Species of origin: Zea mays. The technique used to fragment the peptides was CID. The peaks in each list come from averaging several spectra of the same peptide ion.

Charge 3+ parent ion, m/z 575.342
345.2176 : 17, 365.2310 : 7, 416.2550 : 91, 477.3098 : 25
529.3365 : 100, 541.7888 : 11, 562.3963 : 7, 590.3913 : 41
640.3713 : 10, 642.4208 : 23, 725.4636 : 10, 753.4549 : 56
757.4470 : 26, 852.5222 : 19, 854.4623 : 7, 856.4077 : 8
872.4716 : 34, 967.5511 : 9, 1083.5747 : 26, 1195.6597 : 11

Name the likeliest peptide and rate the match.
ILHLLYVDDLLAAVR, very strong, 99%

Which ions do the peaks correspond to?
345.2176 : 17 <y3>, 365.2310 : 7 <unknown>, 416.2550 : 91 <y4>, 477.3098 : 25 <b4>
529.3365 : 100 <y5>, 541.7888 : 11 <b9(2+)>, 562.3963 : 7 <a5>, 590.3913 : 41 <b5>
640.3713 : 10 <unknown>, 642.4208 : 23 <y6>, 725.4636 : 10 <a6>, 753.4549 : 56 <b6>
757.4470 : 26 <y7>, 852.5222 : 19 <b7>, 854.4623 : 7 <y8-H2O>, 856.4077 : 8 <unknown>
872.4716 : 34 <y8>, 967.5511 : 9 <b8>, 1083.5747 : 26 <unknown>, 1195.6597 : 11 <b10>

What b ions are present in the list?
b4, b5, b6, b7, b8, b9 and b10.

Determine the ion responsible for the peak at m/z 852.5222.
It is b7 at m/z 852.5222: the first 7 residues (ILHLLYV), charge 1+.

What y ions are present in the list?
y3, y4, y5, y6, y7 and y8.